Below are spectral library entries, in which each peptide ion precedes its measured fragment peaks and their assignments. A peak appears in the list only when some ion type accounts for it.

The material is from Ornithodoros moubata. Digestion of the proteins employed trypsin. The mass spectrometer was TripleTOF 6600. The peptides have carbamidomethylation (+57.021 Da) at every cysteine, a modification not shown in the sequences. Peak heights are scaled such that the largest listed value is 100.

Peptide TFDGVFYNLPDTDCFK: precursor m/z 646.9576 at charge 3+
129.103 4 y(1)-H2O
130.085 2 y(1)-NH3
136.075 13 imm(Y)
147.111 3 y(1)
221.129 11 a(2)
249.124 4 b(2)
272.125 5 internal DGV
278.113 5 internal YN
502.230 5 b(5)-H2O
569.237 2 y(4)
649.294 6 b(6)-H2O
667.318 5 b(6)
670.286 10 y(5)
785.311 11 y(6)
812.356 3 b(7)-H2O
864.356 4 y(7)-H2O
882.367 100 y(7)
927.388 7 b(8)-NH3
944.417 8 b(8)
1057.512 4 b(9)
Chance of being right: 99%